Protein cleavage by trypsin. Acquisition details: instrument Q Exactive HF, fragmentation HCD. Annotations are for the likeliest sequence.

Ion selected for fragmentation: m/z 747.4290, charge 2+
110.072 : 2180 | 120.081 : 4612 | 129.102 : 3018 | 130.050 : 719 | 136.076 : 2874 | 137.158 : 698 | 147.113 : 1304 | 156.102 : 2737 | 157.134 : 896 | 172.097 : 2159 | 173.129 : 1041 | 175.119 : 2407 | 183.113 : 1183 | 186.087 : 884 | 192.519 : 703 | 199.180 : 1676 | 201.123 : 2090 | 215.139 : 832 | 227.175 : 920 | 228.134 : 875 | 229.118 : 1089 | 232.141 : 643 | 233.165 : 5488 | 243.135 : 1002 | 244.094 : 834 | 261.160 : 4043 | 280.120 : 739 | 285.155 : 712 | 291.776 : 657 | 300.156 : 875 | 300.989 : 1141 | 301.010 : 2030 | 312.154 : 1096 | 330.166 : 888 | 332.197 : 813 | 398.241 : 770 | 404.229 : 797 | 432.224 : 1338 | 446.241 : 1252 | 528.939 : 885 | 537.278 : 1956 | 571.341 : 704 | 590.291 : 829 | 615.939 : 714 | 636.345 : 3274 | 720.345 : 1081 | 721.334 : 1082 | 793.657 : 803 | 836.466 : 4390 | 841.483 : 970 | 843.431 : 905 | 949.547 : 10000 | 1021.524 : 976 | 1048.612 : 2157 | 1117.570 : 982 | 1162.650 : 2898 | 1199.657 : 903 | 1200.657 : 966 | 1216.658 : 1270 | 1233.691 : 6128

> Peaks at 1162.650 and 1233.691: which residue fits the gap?
A gap of 71.041 fits alanine (A), residue mass 71.037.

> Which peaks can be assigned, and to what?
| m/z | ion |
|---|---|
| 175.119 | y1+ |
| 537.278 | y4+ |
| 636.345 | y5+ |
| 836.466 | y6+ |
| 949.547 | y7+ |
| 1048.612 | y8+ |
| 1162.650 | y9+ |
| 1233.691 | y10+ |
| 261.160 | b2+ |
| 332.197 | b3+ |
| 446.241 | b4+ |
| 1216.658 | y10-NH3+ |
| 841.483 | b7-NH3+ |
| 233.165 | a2+ |
| 186.087 | internal AN |
| 228.134 | internal VQ |
| 285.155 | internal ANV |
| 398.241 | internal ANVL |
| 432.224 | internal FANV |
| 120.081 | immonium F |
| 136.076 | immonium Y |

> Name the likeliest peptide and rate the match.
IFANVLK(lac)VQYAR
Probability correct: 90%

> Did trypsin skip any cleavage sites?
Zero missed sites.